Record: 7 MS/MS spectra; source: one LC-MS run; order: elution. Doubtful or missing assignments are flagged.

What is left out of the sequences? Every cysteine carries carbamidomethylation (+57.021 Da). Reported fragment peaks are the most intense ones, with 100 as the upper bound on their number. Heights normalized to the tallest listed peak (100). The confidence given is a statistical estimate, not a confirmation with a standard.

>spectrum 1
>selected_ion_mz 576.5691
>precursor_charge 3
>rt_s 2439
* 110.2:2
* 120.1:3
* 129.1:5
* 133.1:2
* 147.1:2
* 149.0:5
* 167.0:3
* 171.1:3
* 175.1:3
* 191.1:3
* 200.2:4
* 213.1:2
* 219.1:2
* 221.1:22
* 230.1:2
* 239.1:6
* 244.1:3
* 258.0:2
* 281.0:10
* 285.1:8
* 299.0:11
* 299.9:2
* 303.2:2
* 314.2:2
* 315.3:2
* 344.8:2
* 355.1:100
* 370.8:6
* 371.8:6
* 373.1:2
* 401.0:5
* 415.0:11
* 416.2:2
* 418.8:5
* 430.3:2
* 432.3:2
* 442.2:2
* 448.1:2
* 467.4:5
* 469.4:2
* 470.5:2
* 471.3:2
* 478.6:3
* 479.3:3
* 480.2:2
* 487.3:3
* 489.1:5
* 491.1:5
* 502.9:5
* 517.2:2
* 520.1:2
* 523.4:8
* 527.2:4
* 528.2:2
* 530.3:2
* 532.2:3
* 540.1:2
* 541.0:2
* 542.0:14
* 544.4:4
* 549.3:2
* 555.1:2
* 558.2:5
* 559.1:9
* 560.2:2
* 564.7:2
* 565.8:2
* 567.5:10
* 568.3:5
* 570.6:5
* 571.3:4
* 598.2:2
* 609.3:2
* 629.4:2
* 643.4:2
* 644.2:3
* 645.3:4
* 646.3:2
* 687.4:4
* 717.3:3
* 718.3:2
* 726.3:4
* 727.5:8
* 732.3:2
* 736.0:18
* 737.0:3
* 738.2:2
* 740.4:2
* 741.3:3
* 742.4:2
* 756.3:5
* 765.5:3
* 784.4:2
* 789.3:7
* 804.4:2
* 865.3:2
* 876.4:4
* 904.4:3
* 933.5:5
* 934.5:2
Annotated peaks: 147.1 y1 | 244.1 y2 | 865.3 y7 | 736.0 y14 2+ | 355.1 b3 | 598.2 b6 | 726.3 b8 | 559.1 y5-NH3 | 567.5 b11-H2O 2+ | 230.1 a2 | 560.2 y5-NH3 13C
Sequences that fit: {"CPPGVSGAHCEDGCPK": "40%"}
Precursor neutral mass: 1726.685 Da

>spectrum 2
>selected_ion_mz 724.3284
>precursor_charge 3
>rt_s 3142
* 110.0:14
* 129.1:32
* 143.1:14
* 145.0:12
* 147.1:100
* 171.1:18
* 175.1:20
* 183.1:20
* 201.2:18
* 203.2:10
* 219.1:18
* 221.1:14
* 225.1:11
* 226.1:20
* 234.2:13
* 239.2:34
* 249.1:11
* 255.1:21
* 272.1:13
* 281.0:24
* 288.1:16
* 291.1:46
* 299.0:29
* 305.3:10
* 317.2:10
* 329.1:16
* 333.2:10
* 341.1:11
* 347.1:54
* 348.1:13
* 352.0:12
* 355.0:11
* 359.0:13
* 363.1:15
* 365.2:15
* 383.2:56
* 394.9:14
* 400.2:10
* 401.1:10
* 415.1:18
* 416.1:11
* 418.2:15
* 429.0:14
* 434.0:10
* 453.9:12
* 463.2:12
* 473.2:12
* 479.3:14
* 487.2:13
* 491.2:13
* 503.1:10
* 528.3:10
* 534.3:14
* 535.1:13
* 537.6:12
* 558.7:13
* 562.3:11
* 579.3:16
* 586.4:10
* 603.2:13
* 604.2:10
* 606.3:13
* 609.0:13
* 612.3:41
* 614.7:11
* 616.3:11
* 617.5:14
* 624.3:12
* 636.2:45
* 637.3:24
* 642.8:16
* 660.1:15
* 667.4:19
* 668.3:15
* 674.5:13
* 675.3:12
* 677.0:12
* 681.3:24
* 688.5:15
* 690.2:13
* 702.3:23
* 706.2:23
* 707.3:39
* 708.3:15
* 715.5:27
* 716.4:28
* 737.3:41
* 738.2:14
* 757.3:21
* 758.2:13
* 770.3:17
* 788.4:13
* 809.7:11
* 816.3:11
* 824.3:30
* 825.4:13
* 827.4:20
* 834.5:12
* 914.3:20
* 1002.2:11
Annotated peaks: -
Sequences that fit: not identified
Precursor neutral mass: 2169.963 Da

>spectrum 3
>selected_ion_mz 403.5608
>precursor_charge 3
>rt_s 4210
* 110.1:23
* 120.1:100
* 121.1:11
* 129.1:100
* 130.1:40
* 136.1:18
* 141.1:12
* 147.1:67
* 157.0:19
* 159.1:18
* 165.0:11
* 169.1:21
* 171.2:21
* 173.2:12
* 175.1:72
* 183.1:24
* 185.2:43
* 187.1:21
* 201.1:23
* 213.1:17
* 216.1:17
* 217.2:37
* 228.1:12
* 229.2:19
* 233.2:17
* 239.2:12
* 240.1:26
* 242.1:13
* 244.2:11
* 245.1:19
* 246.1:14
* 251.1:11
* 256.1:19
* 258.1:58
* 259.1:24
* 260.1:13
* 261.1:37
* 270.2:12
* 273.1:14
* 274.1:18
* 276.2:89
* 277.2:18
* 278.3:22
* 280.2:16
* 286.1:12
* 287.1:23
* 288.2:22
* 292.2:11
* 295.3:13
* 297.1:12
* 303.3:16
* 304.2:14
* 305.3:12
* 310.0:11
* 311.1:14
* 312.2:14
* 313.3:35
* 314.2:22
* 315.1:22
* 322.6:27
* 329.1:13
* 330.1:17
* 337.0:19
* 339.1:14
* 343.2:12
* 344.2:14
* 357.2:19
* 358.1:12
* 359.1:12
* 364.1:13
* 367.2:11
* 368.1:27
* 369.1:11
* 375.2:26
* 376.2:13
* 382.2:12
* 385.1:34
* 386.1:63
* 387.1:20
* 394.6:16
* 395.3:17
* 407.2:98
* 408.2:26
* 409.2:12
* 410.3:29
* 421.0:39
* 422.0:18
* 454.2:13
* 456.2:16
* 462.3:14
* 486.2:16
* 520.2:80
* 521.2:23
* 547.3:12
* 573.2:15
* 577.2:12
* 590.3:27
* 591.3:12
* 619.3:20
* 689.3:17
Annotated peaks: -
Sequences that fit: unidentified
Precursor neutral mass: 1207.661 Da

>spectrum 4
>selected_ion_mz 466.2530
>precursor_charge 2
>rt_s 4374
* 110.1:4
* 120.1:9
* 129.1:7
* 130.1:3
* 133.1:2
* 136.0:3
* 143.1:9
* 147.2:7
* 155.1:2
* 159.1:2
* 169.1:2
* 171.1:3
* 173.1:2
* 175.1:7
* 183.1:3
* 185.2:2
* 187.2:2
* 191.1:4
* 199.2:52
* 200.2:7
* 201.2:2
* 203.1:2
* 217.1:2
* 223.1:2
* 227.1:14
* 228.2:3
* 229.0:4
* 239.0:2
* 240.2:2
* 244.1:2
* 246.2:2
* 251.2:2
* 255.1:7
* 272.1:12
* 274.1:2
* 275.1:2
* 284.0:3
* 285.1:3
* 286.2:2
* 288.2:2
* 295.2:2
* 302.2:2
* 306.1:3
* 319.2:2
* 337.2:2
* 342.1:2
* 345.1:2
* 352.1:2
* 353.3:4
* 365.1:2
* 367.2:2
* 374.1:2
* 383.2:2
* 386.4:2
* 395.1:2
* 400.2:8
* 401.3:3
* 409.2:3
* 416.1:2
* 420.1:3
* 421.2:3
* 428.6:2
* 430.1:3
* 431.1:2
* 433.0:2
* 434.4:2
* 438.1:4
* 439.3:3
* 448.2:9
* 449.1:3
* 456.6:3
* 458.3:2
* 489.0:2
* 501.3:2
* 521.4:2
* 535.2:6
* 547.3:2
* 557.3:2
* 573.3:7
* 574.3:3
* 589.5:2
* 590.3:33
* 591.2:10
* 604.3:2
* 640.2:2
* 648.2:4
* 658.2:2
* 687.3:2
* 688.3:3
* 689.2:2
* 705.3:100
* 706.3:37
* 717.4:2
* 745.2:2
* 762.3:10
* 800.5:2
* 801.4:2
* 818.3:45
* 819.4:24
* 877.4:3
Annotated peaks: -
Sequences that fit: no reliable match
Precursor neutral mass: 930.491 Da

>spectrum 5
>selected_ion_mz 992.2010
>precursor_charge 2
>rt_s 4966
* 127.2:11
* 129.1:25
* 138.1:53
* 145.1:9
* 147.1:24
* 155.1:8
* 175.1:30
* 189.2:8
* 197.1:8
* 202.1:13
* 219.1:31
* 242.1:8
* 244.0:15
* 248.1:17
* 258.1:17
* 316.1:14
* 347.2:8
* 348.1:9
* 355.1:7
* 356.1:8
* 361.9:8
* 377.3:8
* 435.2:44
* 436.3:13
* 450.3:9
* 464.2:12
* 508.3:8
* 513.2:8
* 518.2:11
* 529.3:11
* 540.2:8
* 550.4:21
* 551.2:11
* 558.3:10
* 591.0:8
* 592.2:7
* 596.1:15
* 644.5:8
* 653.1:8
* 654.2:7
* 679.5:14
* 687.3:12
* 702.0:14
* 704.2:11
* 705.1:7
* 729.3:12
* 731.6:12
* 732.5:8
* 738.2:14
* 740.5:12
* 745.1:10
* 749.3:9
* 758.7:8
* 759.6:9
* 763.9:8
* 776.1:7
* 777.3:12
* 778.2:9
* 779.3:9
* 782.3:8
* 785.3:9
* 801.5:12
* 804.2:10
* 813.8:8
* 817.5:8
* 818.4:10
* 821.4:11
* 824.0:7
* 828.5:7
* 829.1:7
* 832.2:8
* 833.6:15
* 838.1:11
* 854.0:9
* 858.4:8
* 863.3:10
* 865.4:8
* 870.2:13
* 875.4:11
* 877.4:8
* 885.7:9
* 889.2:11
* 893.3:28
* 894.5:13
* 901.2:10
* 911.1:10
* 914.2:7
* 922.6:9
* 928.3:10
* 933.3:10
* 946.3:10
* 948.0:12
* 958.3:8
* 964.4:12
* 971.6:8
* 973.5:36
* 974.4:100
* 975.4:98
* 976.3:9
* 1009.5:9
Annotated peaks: -
Sequences that fit: no reliable match
Precursor neutral mass: 1982.387 Da

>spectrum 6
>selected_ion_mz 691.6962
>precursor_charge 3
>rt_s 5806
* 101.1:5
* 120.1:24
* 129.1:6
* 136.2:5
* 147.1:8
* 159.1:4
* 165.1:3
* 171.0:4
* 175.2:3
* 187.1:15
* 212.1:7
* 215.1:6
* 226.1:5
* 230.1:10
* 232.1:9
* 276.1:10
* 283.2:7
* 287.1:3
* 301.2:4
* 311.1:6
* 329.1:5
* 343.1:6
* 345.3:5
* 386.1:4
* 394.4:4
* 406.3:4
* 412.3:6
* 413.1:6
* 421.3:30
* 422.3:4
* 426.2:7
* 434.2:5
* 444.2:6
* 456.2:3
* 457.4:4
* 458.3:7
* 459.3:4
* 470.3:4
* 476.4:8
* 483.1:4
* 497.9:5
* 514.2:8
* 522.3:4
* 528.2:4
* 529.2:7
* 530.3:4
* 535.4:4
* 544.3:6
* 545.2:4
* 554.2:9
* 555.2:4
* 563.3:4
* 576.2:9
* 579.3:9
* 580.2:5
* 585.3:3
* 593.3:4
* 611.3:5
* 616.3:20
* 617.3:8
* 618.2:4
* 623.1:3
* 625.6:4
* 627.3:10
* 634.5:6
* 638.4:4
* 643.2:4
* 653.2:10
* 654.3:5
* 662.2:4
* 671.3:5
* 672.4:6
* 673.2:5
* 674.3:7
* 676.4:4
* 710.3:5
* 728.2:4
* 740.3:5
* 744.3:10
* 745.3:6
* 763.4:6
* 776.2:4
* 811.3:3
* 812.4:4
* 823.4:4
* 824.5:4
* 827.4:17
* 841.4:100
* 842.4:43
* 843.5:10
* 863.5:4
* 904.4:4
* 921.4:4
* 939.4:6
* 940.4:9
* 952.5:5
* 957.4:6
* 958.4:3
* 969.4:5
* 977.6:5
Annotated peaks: -
Sequences that fit: no confident match
Precursor neutral mass: 2072.067 Da

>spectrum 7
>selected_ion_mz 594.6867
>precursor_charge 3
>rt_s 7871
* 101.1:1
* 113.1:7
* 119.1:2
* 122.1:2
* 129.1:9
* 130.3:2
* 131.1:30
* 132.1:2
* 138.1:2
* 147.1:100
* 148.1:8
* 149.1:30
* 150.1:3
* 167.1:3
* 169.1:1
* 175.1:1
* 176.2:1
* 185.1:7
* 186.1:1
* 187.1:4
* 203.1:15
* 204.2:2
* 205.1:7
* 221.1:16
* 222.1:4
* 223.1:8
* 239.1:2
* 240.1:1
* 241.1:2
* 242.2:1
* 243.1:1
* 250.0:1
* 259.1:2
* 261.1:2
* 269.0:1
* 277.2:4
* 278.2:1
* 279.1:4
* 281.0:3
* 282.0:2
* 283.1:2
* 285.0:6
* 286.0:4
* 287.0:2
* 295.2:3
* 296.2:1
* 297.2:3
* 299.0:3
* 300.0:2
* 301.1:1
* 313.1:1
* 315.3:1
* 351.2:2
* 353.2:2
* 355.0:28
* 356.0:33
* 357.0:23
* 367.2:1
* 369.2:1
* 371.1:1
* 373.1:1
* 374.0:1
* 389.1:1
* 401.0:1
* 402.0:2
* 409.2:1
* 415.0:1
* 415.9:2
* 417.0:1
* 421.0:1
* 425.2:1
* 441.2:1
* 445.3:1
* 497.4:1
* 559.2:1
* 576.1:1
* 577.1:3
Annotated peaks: -
Sequences that fit: unassigned
Precursor neutral mass: 1781.038 Da

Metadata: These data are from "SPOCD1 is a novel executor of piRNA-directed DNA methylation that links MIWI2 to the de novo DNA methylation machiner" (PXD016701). The sample analysed here came from Mus musculus. The protein sample was treated with trypsin for digestion. Setup: Orbitrap Fusion Lumos, HCD. Fragments were measured at unit resolution, so match them within 0.5 m/z.